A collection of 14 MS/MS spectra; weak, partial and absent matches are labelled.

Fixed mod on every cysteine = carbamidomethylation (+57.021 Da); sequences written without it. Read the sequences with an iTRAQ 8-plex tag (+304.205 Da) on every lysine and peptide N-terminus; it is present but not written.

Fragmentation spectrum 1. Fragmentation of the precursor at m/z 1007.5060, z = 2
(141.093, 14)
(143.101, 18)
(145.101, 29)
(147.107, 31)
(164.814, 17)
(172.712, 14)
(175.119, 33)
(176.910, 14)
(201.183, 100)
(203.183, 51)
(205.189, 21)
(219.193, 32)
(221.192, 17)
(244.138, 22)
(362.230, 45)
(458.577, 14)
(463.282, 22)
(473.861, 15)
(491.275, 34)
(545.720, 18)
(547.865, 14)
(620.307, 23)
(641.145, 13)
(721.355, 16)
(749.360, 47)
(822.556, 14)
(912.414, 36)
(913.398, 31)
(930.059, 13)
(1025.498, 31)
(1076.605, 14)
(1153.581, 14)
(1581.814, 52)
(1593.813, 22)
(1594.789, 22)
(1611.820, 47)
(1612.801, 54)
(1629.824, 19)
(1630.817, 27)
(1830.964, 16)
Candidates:
1) GEEEYLKQSS[Phospho]R (confidence 90%)
2) GEEEYLKQS[Phospho]SR (confidence 5%)
Observed mass: 2012.997 Da
Fragment assignments for the leading candidate:
(141.093, 14) <n/a>
(143.101, 18) <n/a>
(145.101, 29) <n/a>
(147.107, 31) <n/a>
(164.814, 17) <n/a>
(172.712, 14) <n/a>
(175.119, 33) <y1>
(176.910, 14) <n/a>
(201.183, 100) <n/a>
(203.183, 51) <n/a>
(205.189, 21) <n/a>
(219.193, 32) <n/a>
(221.192, 17) <n/a>
(244.138, 22) <y2-H3PO4>
(362.230, 45) <b1>
(458.577, 14) <n/a>
(463.282, 22) <a2>
(473.861, 15) <n/a>
(491.275, 34) <b2>
(545.720, 18) <n/a>
(547.865, 14) <n/a>
(620.307, 23) <b3>
(641.145, 13) <n/a>
(721.355, 16) <a4>
(749.360, 47) <b4>
(822.556, 14) <n/a>
(912.414, 36) <b5>
(913.398, 31) <n/a>
(930.059, 13) <n/a>
(1025.498, 31) <b6>
(1076.605, 14) <n/a>
(1153.581, 14) <n/a>
(1581.814, 52) <n/a>
(1593.813, 22) <n/a>
(1594.789, 22) <n/a>
(1611.820, 47) <n/a>
(1612.801, 54) <n/a>
(1629.824, 19) <n/a>
(1630.817, 27) <n/a>
(1830.964, 16) <n/a>

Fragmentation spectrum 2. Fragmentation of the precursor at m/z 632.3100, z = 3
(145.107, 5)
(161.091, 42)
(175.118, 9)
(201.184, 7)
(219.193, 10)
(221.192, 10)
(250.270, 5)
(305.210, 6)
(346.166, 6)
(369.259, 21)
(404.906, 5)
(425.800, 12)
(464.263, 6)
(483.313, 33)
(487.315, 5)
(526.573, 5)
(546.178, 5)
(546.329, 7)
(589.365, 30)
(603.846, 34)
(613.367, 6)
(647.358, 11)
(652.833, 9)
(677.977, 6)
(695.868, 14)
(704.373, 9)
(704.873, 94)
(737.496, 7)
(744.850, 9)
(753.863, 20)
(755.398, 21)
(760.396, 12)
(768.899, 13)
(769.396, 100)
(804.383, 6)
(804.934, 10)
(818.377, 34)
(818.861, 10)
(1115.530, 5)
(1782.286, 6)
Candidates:
1) KLDGS[Phospho]DSDEVAA (confidence 99%)
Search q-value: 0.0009
Observed mass: 1893.908 Da
Fragment assignments:
(145.107, 5) <n/a>
(161.091, 42) <y2>
(175.118, 9) <n/a>
(201.184, 7) <n/a>
(219.193, 10) <n/a>
(221.192, 10) <n/a>
(250.270, 5) <n/a>
(305.210, 6) <intact tag>
(346.166, 6) <n/a>
(369.259, 21) <b1^2>
(404.906, 5) <n/a>
(425.800, 12) <b2^2>
(464.263, 6) <n/a>
(483.313, 33) <b3^2>
(487.315, 5) <n/a>
(526.573, 5) <n/a>
(546.178, 5) <n/a>
(546.329, 7) <b5-H3PO4^2>
(589.365, 30) <n/a>
(603.846, 34) <b6-H3PO4^2>
(613.367, 6) <n/a>
(647.358, 11) <b7-H3PO4^2>
(652.833, 9) <b6^2>
(677.977, 6) <n/a>
(695.868, 14) <n/a>
(704.373, 9) <n/a>
(704.873, 94) <b8-H3PO4^2>
(737.496, 7) <n/a>
(744.850, 9) <b8-H2O^2>
(753.863, 20) <b8^2>
(755.398, 21) <n/a>
(760.396, 12) <n/a>
(768.899, 13) <n/a>
(769.396, 100) <b9-H3PO4^2>
(804.383, 6) <n/a>
(804.934, 10) <n/a>
(818.377, 34) <b9^2>
(818.861, 10) <n/a>
(1115.530, 5) <n/a>
(1782.286, 6) <n/a>

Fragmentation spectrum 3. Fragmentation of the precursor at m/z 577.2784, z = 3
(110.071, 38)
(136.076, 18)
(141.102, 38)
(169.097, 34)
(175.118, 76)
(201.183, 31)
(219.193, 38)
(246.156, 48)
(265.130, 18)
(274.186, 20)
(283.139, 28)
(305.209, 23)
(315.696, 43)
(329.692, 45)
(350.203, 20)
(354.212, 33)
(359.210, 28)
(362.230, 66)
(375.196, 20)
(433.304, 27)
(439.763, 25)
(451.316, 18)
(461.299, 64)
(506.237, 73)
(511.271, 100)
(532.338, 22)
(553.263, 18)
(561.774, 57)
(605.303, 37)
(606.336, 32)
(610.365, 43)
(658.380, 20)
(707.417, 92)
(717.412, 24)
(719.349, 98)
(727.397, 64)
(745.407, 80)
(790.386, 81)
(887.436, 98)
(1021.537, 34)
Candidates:
1) GVAS[Phospho]GSPANVMEAR (confidence 90%)
2) GVASGS[Phospho]PANVMEAR (confidence 10%)
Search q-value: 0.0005
Observed mass: 1728.813 Da
Fragment assignments for the leading candidate:
(110.071, 38) <n/a>
(136.076, 18) <n/a>
(141.102, 38) <int PA-CO>
(169.097, 34) <int PA>
(175.118, 76) <y1>
(201.183, 31) <n/a>
(219.193, 38) <n/a>
(246.156, 48) <y2>
(265.130, 18) <n/a>
(274.186, 20) <n/a>
(283.139, 28) <int PAN>
(305.209, 23) <intact tag>
(315.696, 43) <n/a>
(329.692, 45) <n/a>
(350.203, 20) <n/a>
(354.212, 33) <n/a>
(359.210, 28) <n/a>
(362.230, 66) <b1>
(375.196, 20) <y3>
(433.304, 27) <a2>
(439.763, 25) <n/a>
(451.316, 18) <n/a>
(461.299, 64) <b2>
(506.237, 73) <y4>
(511.271, 100) <n/a>
(532.338, 22) <b3>
(553.263, 18) <n/a>
(561.774, 57) <n/a>
(605.303, 37) <y5>
(606.336, 32) <n/a>
(610.365, 43) <n/a>
(658.380, 20) <b5-H3PO4>
(707.417, 92) <n/a>
(717.412, 24) <n/a>
(719.349, 98) <y6>
(727.397, 64) <n/a>
(745.407, 80) <b6-H3PO4>
(790.386, 81) <y7>
(887.436, 98) <y8>
(1021.537, 34) <n/a>

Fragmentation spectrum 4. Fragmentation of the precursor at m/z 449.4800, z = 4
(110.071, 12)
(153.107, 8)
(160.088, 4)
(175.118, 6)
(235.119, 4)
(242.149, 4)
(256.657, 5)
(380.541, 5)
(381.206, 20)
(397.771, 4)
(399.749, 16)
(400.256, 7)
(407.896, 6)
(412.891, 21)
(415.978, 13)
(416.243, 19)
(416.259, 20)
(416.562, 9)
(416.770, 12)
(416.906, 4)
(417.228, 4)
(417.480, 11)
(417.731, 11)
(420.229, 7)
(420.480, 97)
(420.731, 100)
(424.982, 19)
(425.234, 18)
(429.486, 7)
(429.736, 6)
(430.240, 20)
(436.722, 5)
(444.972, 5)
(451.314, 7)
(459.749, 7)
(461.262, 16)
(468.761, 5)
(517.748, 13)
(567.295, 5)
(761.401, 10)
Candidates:
1) SS[Phospho]PHLQPPHSAPR (confidence 90%)
2) S[Phospho]SPHLQPPHSAPR (confidence 10%)
Observed mass: 1793.891 Da
Fragment assignments for the leading candidate:
(110.071, 12) <imm. H>
(153.107, 8) <n/a>
(160.088, 4) <n/a>
(175.118, 6) <y1>
(235.119, 4) <n/a>
(242.149, 4) <n/a>
(256.657, 5) <n/a>
(380.541, 5) <y10^3>
(381.206, 20) <y7^2>
(397.771, 4) <n/a>
(399.749, 16) <n/a>
(400.256, 7) <n/a>
(407.896, 6) <n/a>
(412.891, 21) <y11^3>
(415.978, 13) <n/a>
(416.243, 19) <n/a>
(416.259, 20) <n/a>
(416.562, 9) <n/a>
(416.770, 12) <n/a>
(416.906, 4) <n/a>
(417.228, 4) <n/a>
(417.480, 11) <n/a>
(417.731, 11) <n/a>
(420.229, 7) <n/a>
(420.480, 97) <n/a>
(420.731, 100) <n/a>
(424.982, 19) <prec-H3PO4^4>
(425.234, 18) <prec-H3PO4^4 isotope>
(429.486, 7) <n/a>
(429.736, 6) <n/a>
(430.240, 20) <y4>
(436.722, 5) <y8-NH3^2>
(444.972, 5) <prec-H2O^4>
(451.314, 7) <n/a>
(459.749, 7) <n/a>
(461.262, 16) <b2-H3PO4>
(468.761, 5) <b6-H3PO4^2>
(517.748, 13) <b6^2>
(567.295, 5) <y5>
(761.401, 10) <y7>

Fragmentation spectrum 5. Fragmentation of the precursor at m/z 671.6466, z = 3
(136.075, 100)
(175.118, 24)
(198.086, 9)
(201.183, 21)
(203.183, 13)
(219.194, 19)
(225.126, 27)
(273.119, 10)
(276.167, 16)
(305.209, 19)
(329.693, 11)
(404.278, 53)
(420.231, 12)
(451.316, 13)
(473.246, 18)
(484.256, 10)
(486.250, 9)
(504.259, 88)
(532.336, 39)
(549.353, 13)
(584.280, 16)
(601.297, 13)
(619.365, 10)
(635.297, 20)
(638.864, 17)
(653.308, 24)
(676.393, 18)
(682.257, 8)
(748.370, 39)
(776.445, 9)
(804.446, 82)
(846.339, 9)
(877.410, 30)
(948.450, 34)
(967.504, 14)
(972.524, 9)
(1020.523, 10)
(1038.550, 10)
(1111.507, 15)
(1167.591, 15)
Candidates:
1) VQSGQYAEFQQS[Phospho]TR (confidence 90%)
2) VQSGQYAEFQQST[Phospho]R (confidence 5%)
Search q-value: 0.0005
Observed mass: 2011.918 Da
Fragment assignments for the leading candidate:
(136.075, 100) <imm. Y>
(175.118, 24) <y1>
(198.086, 9) <n/a>
(201.183, 21) <n/a>
(203.183, 13) <n/a>
(219.194, 19) <n/a>
(225.126, 27) <n/a>
(273.119, 10) <int QSG>
(276.167, 16) <y2>
(305.209, 19) <intact tag>
(329.693, 11) <n/a>
(404.278, 53) <b1>
(420.231, 12) <n/a>
(451.316, 13) <n/a>
(473.246, 18) <y4-H3PO4>
(484.256, 10) <n/a>
(486.250, 9) <n/a>
(504.259, 88) <n/a>
(532.336, 39) <b2>
(549.353, 13) <n/a>
(584.280, 16) <n/a>
(601.297, 13) <y5-H3PO4>
(619.365, 10) <b3>
(635.297, 20) <n/a>
(638.864, 17) <n/a>
(653.308, 24) <n/a>
(676.393, 18) <b4>
(682.257, 8) <y5-NH3>
(748.370, 39) <y6-H3PO4>
(776.445, 9) <n/a>
(804.446, 82) <b5>
(846.339, 9) <y6>
(877.410, 30) <y7-H3PO4>
(948.450, 34) <y8-H3PO4>
(967.504, 14) <b6>
(972.524, 9) <n/a>
(1020.523, 10) <b7-H2O>
(1038.550, 10) <b7>
(1111.507, 15) <y9-H3PO4>
(1167.591, 15) <b8>

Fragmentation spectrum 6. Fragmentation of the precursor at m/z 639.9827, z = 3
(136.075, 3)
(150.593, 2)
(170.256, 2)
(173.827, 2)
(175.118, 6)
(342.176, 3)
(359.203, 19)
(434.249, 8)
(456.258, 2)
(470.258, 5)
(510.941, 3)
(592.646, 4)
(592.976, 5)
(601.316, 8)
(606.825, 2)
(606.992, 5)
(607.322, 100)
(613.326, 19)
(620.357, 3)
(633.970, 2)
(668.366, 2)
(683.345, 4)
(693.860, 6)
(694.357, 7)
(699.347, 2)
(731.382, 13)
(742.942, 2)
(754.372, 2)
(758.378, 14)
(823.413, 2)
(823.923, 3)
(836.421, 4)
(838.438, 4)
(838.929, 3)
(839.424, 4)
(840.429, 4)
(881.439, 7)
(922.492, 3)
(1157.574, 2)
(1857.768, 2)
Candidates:
1) EVSYRPTPTGS[Phospho]PSR (confidence 95%)
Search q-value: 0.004
Observed mass: 1916.926 Da
Fragment assignments:
(136.075, 3) <imm. Y>
(150.593, 2) <n/a>
(170.256, 2) <n/a>
(173.827, 2) <n/a>
(175.118, 6) <y1>
(342.176, 3) <y3-NH3>
(359.203, 19) <y3>
(434.249, 8) <b1>
(456.258, 2) <n/a>
(470.258, 5) <b5^2>
(510.941, 3) <n/a>
(592.646, 4) <n/a>
(592.976, 5) <n/a>
(601.316, 8) <n/a>
(606.825, 2) <n/a>
(606.992, 5) <n/a>
(607.322, 100) <prec-H3PO4^3>
(613.326, 19) <n/a>
(620.357, 3) <b3>
(633.970, 2) <prec-H2O^3>
(668.366, 2) <b9^2>
(683.345, 4) <y7-H3PO4>
(693.860, 6) <y13-H3PO4^2>
(694.357, 7) <y13-H3PO4^2 isotope>
(699.347, 2) <n/a>
(731.382, 13) <b11-H3PO4^2>
(742.942, 2) <n/a>
(754.372, 2) <n/a>
(758.378, 14) <n/a>
(823.413, 2) <b13-H3PO4^2>
(823.923, 3) <n/a>
(836.421, 4) <n/a>
(838.438, 4) <n/a>
(838.929, 3) <n/a>
(839.424, 4) <n/a>
(840.429, 4) <n/a>
(881.439, 7) <y9-H3PO4>
(922.492, 3) <b5-NH3>
(1157.574, 2) <n/a>
(1857.768, 2) <n/a>

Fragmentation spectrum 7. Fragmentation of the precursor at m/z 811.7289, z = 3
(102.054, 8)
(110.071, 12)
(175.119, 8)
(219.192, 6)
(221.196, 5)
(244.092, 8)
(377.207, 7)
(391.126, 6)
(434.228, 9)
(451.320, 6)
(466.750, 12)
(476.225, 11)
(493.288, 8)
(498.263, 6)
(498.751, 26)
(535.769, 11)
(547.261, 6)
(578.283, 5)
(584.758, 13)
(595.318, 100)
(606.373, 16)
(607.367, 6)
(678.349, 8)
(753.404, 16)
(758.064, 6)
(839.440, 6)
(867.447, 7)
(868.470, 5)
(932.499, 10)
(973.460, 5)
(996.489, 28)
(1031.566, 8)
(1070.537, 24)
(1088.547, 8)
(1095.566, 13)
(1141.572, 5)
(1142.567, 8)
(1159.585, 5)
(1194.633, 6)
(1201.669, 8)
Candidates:
1) STLM[Oxidation]NEVVAPASHT[Phospho]PPPER (confidence 85%)
2) STLM[Oxidation]NEVVAPAS[Phospho]HTPPPER (confidence 15%)
Observed mass: 2432.165 Da
Fragment assignments for the leading candidate:
(102.054, 8) <imm. E>
(110.071, 12) <imm. H>
(175.119, 8) <y1>
(219.192, 6) <n/a>
(221.196, 5) <n/a>
(244.092, 8) <int NE>
(377.207, 7) <n/a>
(391.126, 6) <int M[Oxidation]NE>
(434.228, 9) <n/a>
(451.320, 6) <n/a>
(466.750, 12) <n/a>
(476.225, 11) <n/a>
(493.288, 8) <b2>
(498.263, 6) <y4>
(498.751, 26) <n/a>
(535.769, 11) <y10-H3PO4^2>
(547.261, 6) <n/a>
(578.283, 5) <y5-NH3>
(584.758, 13) <y10^2>
(595.318, 100) <y5>
(606.373, 16) <b3>
(607.367, 6) <n/a>
(678.349, 8) <y6-H3PO4>
(753.404, 16) <b4>
(758.064, 6) <n/a>
(839.440, 6) <n/a>
(867.447, 7) <b5>
(868.470, 5) <n/a>
(932.499, 10) <b6-CH4SO>
(973.460, 5) <n/a>
(996.489, 28) <b6>
(1031.566, 8) <b7-CH4SO>
(1070.537, 24) <y10-H3PO4>
(1088.547, 8) <n/a>
(1095.566, 13) <b7>
(1141.572, 5) <y11-H3PO4>
(1142.567, 8) <n/a>
(1159.585, 5) <n/a>
(1194.633, 6) <b8>
(1201.669, 8) <b9-CH4SO>

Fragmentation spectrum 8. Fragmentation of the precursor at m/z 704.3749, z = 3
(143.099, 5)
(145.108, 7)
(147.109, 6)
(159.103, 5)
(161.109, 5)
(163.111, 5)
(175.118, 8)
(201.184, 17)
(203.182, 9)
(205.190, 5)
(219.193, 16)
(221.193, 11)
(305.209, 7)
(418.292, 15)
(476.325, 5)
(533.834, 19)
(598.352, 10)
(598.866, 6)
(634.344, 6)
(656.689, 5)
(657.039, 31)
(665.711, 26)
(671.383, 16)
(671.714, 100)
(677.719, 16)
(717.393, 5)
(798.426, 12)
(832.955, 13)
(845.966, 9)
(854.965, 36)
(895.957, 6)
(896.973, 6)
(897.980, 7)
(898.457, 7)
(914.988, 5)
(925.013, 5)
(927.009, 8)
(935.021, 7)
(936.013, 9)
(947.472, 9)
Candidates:
1) LTKDETT[Phospho]TGTLSR (confidence 70%)
2) LTKDET[Phospho]TTGTLSR (confidence 20%)
Observed mass: 2110.103 Da
Fragment assignments for the leading candidate:
(143.099, 5) <n/a>
(145.108, 7) <n/a>
(147.109, 6) <n/a>
(159.103, 5) <n/a>
(161.109, 5) <n/a>
(163.111, 5) <n/a>
(175.118, 8) <y1>
(201.184, 17) <n/a>
(203.182, 9) <n/a>
(205.190, 5) <n/a>
(219.193, 16) <n/a>
(221.193, 11) <n/a>
(305.209, 7) <intact tag>
(418.292, 15) <b1>
(476.325, 5) <b3^2>
(533.834, 19) <b4^2>
(598.352, 10) <b5^2>
(598.866, 6) <n/a>
(634.344, 6) <y6>
(656.689, 5) <n/a>
(657.039, 31) <n/a>
(665.711, 26) <n/a>
(671.383, 16) <n/a>
(671.714, 100) <prec-H3PO4^3>
(677.719, 16) <n/a>
(717.393, 5) <y7-H3PO4>
(798.426, 12) <y12-H3PO4^2>
(832.955, 13) <n/a>
(845.966, 9) <n/a>
(854.965, 36) <n/a>
(895.957, 6) <n/a>
(896.973, 6) <n/a>
(897.980, 7) <n/a>
(898.457, 7) <n/a>
(914.988, 5) <n/a>
(925.013, 5) <n/a>
(927.009, 8) <n/a>
(935.021, 7) <n/a>
(936.013, 9) <n/a>
(947.472, 9) <y9-H3PO4>

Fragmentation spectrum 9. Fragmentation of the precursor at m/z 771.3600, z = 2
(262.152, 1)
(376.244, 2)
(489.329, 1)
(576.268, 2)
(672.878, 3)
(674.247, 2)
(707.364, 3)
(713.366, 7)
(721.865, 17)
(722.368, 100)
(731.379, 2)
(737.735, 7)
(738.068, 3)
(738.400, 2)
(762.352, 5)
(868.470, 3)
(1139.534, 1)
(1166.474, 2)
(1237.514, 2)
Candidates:
1) ALYTDS[Phospho]ASSSR (confidence 35%)
2) ALYTDSASS[Phospho]SR (confidence 25%)
3) ALYTDSAS[Phospho]SSR (confidence 20%)
Observed mass: 1540.705 Da
Fragment assignments for the leading candidate:
(262.152, 1) <y2>
(376.244, 2) <b1>
(489.329, 1) <b2>
(576.268, 2) <y6-H3PO4>
(672.878, 3) <n/a>
(674.247, 2) <y6>
(707.364, 3) <n/a>
(713.366, 7) <n/a>
(721.865, 17) <n/a>
(722.368, 100) <prec-H3PO4^2>
(731.379, 2) <n/a>
(737.735, 7) <n/a>
(738.068, 3) <n/a>
(738.400, 2) <n/a>
(762.352, 5) <prec-H2O^2>
(868.470, 3) <b5>
(1139.534, 1) <n/a>
(1166.474, 2) <y10>
(1237.514, 2) <n/a>

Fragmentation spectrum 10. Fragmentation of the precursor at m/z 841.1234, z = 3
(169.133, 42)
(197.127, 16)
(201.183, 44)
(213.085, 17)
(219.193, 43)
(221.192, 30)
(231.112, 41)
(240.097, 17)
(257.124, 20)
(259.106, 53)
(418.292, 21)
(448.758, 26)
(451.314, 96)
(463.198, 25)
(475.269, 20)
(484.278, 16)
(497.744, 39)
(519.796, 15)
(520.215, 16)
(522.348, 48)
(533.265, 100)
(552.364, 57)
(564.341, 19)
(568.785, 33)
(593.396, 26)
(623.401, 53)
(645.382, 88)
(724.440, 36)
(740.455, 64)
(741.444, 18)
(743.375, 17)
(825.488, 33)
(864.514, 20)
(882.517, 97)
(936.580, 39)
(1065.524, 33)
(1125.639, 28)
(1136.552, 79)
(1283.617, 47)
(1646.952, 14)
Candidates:
1) LGST[Phospho]PPGAAFIGSVGTTATK (confidence 75%)
2) LGS[Phospho]TPPGAAFIGSVGTTATK (confidence 25%)
Observed mass: 2520.348 Da
Fragment assignments for the leading candidate:
(169.133, 42) <n/a>
(197.127, 16) <n/a>
(201.183, 44) <n/a>
(213.085, 17) <n/a>
(219.193, 43) <n/a>
(221.192, 30) <n/a>
(231.112, 41) <n/a>
(240.097, 17) <n/a>
(257.124, 20) <n/a>
(259.106, 53) <n/a>
(418.292, 21) <b1>
(448.758, 26) <n/a>
(451.314, 96) <y1>
(463.198, 25) <n/a>
(475.269, 20) <n/a>
(484.278, 16) <n/a>
(497.744, 39) <n/a>
(519.796, 15) <n/a>
(520.215, 16) <n/a>
(522.348, 48) <n/a>
(533.265, 100) <n/a>
(552.364, 57) <y2>
(564.341, 19) <n/a>
(568.785, 33) <n/a>
(593.396, 26) <n/a>
(623.401, 53) <y3>
(645.382, 88) <b4-H3PO4>
(724.440, 36) <y4>
(740.455, 64) <n/a>
(741.444, 18) <n/a>
(743.375, 17) <b4>
(825.488, 33) <y5>
(864.514, 20) <y6-H2O>
(882.517, 97) <y6>
(936.580, 39) <n/a>
(1065.524, 33) <b8>
(1125.639, 28) <y9>
(1136.552, 79) <b9>
(1283.617, 47) <b10>
(1646.952, 14) <n/a>

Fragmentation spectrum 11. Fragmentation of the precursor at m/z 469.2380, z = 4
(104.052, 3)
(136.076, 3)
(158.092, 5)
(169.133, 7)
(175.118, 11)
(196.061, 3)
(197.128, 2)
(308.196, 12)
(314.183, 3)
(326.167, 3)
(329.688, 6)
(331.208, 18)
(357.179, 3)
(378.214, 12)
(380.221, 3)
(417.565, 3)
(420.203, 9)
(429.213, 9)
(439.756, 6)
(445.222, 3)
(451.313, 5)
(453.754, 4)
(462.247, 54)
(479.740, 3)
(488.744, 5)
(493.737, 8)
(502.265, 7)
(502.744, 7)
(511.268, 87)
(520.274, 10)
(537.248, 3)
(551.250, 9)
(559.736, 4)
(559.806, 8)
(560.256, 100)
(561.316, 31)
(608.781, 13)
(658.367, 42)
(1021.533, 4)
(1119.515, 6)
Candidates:
1) RAT[Phospho]GSFDPPVMGVR (confidence 90%)
2) RATGS[Phospho]FDPPVMGVR (confidence 5%)
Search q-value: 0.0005
Observed mass: 1872.923 Da
Fragment assignments for the leading candidate:
(104.052, 3) <imm. M>
(136.076, 3) <n/a>
(158.092, 5) <y1-NH3>
(169.133, 7) <int PV-CO>
(175.118, 11) <y1>
(196.061, 3) <n/a>
(197.128, 2) <int PV>
(308.196, 12) <b3-H3PO4^2>
(314.183, 3) <y3-NH3>
(326.167, 3) <n/a>
(329.688, 6) <y6^2>
(331.208, 18) <y3>
(357.179, 3) <b3^2>
(378.214, 12) <y7^2>
(380.221, 3) <b5-H3PO4^2>
(417.565, 3) <n/a>
(420.203, 9) <b5-H2O^2>
(429.213, 9) <b5^2>
(439.756, 6) <n/a>
(445.222, 3) <y4-NH3>
(451.313, 5) <n/a>
(453.754, 4) <b6-H3PO4^2>
(462.247, 54) <y4>
(479.740, 3) <n/a>
(488.744, 5) <n/a>
(493.737, 8) <b6-H2O^2>
(502.265, 7) <n/a>
(502.744, 7) <b6^2>
(511.268, 87) <b7-H3PO4^2>
(520.274, 10) <n/a>
(537.248, 3) <n/a>
(551.250, 9) <b7-H2O^2>
(559.736, 4) <n/a>
(559.806, 8) <n/a>
(560.256, 100) <b7^2>
(561.316, 31) <y5>
(608.781, 13) <b8^2>
(658.367, 42) <y6>
(1021.533, 4) <b7-H3PO4>
(1119.515, 6) <b7>

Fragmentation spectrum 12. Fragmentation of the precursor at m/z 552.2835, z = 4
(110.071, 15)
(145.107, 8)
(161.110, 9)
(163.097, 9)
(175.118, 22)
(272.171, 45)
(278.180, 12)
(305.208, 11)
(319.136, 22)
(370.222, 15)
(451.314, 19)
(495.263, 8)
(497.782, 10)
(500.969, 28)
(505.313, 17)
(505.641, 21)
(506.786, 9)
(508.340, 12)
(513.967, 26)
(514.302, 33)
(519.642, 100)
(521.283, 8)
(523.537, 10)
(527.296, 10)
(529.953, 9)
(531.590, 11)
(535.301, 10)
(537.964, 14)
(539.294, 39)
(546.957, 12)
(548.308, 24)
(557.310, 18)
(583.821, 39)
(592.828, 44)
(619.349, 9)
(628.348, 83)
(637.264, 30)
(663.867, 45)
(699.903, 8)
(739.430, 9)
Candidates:
1) SLPHATTTAAAAATPTS[Phospho]PR (confidence 95%)
Observed mass: 2205.105 Da
Fragment assignments:
(110.071, 15) <imm. H>
(145.107, 8) <n/a>
(161.110, 9) <n/a>
(163.097, 9) <n/a>
(175.118, 22) <y1>
(272.171, 45) <y2>
(278.180, 12) <n/a>
(305.208, 11) <intact tag>
(319.136, 22) <y5^2>
(370.222, 15) <b4^2>
(451.314, 19) <n/a>
(495.263, 8) <n/a>
(497.782, 10) <b7-H2O^2>
(500.969, 28) <n/a>
(505.313, 17) <n/a>
(505.641, 21) <n/a>
(506.786, 9) <b7^2>
(508.340, 12) <n/a>
(513.967, 26) <n/a>
(514.302, 33) <n/a>
(519.642, 100) <n/a>
(521.283, 8) <n/a>
(523.537, 10) <n/a>
(527.296, 10) <n/a>
(529.953, 9) <n/a>
(531.590, 11) <n/a>
(535.301, 10) <n/a>
(537.964, 14) <n/a>
(539.294, 39) <y5-H3PO4>
(546.957, 12) <n/a>
(548.308, 24) <b8-H2O^2>
(557.310, 18) <b8^2>
(583.821, 39) <b9-H2O^2>
(592.828, 44) <b9^2>
(619.349, 9) <b10-H2O^2>
(628.348, 83) <b10^2>
(637.264, 30) <y5>
(663.867, 45) <b11^2>
(699.903, 8) <n/a>
(739.430, 9) <b4>

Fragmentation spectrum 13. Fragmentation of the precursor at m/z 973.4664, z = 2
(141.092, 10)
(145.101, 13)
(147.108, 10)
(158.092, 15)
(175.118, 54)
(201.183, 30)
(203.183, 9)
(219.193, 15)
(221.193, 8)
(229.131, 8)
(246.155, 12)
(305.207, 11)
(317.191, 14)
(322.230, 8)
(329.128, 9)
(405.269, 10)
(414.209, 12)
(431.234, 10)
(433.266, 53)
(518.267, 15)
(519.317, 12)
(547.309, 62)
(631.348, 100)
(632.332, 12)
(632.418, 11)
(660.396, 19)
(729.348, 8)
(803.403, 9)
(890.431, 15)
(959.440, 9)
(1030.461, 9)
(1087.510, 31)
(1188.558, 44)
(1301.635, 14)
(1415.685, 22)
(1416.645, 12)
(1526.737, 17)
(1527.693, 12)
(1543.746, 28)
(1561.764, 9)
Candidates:
1) QNITGAS[Phospho]SGDLSNAAR (confidence 95%)
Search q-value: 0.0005
Observed mass: 1944.918 Da
Fragment assignments:
(141.092, 10) <n/a>
(145.101, 13) <n/a>
(147.108, 10) <n/a>
(158.092, 15) <y1-NH3>
(175.118, 54) <y1>
(201.183, 30) <n/a>
(203.183, 9) <n/a>
(219.193, 15) <n/a>
(221.193, 8) <n/a>
(229.131, 8) <y2-NH3>
(246.155, 12) <y2>
(305.207, 11) <n/a>
(317.191, 14) <y3>
(322.230, 8) <n/a>
(329.128, 9) <n/a>
(405.269, 10) <a1>
(414.209, 12) <y4-NH3>
(431.234, 10) <y4>
(433.266, 53) <b1>
(518.267, 15) <y5>
(519.317, 12) <a2>
(547.309, 62) <b2>
(631.348, 100) <y6>
(632.332, 12) <n/a>
(632.418, 11) <n/a>
(660.396, 19) <b3>
(729.348, 8) <y7-NH3>
(803.403, 9) <y8>
(890.431, 15) <y9>
(959.440, 9) <y10-H3PO4>
(1030.461, 9) <n/a>
(1087.510, 31) <y12-H3PO4>
(1188.558, 44) <y13-H3PO4>
(1301.635, 14) <y14-H3PO4>
(1415.685, 22) <y15-H3PO4>
(1416.645, 12) <n/a>
(1526.737, 17) <n/a>
(1527.693, 12) <n/a>
(1543.746, 28) <n/a>
(1561.764, 9) <n/a>

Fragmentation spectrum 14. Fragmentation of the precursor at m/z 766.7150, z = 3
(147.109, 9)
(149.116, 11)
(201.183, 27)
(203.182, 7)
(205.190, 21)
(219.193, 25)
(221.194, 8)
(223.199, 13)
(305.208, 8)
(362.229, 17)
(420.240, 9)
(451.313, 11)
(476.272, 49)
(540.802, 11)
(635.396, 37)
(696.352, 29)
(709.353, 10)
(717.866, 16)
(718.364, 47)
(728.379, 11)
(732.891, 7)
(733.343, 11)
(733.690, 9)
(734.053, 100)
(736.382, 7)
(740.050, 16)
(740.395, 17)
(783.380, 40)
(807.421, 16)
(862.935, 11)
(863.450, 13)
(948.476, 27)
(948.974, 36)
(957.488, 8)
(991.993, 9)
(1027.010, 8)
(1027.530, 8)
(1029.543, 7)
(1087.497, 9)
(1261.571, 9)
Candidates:
1) GNPYAPTDRYGS[Phospho]PSK (confidence 99%)
Observed mass: 2297.123 Da
Fragment assignments:
(147.109, 9) <n/a>
(149.116, 11) <n/a>
(201.183, 27) <n/a>
(203.182, 7) <n/a>
(205.190, 21) <n/a>
(219.193, 25) <n/a>
(221.194, 8) <n/a>
(223.199, 13) <n/a>
(305.208, 8) <intact tag>
(362.229, 17) <b1>
(420.240, 9) <n/a>
(451.313, 11) <y1>
(476.272, 49) <b2>
(540.802, 11) <y7-H3PO4^2>
(635.396, 37) <y3>
(696.352, 29) <n/a>
(709.353, 10) <n/a>
(717.866, 16) <n/a>
(718.364, 47) <n/a>
(728.379, 11) <n/a>
(732.891, 7) <n/a>
(733.343, 11) <n/a>
(733.690, 9) <n/a>
(734.053, 100) <prec-H3PO4^3>
(736.382, 7) <b4>
(740.050, 16) <n/a>
(740.395, 17) <n/a>
(783.380, 40) <b12-H3PO4^2>
(807.421, 16) <b5>
(862.935, 11) <y13-H3PO4^2>
(863.450, 13) <n/a>
(948.476, 27) <n/a>
(948.974, 36) <n/a>
(957.488, 8) <n/a>
(991.993, 9) <n/a>
(1027.010, 8) <n/a>
(1027.530, 8) <n/a>
(1029.543, 7) <n/a>
(1087.497, 9) <n/a>
(1261.571, 9) <n/a>

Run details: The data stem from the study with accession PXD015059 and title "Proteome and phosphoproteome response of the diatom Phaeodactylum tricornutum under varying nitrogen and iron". Species sampled: Phaeodactylum tricornutum. Proteins were subjected to digestion with trypsin. Tandem mass spectra were obtained on LTQ Orbitrap Velos.